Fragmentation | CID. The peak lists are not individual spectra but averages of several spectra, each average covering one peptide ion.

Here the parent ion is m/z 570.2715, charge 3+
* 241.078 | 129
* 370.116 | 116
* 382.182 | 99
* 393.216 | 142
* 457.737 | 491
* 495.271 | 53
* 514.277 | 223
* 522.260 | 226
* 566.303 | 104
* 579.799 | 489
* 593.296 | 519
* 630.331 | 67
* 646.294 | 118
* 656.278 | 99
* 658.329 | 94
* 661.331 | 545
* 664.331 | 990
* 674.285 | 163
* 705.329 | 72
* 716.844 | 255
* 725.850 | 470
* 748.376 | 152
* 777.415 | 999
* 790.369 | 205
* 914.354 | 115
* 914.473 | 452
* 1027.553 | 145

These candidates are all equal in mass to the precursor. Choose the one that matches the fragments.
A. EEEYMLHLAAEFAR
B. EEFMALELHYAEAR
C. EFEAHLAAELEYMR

Select A (EEEYMLHLAAEFAR).

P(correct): 99%
Fragment assignments:
- y3, 393.216
- y4, 522.260
- y5, 593.296
- y6, 664.331
- y7, 777.415
- y8, 914.473
- y8^2+, 457.737
- y9, 1027.553
- y9^2+, 514.277
- y10^2+, 579.799
- y11^2+, 661.331
- y12^2+, 725.850
- y13^2+, 790.369
- y12-H2O^2+, 716.844
- b2-H2O, 241.078
- b3-H2O, 370.116
- b7-H2O, 914.354
- int(MLH), 382.182
- int(MLHL), 495.271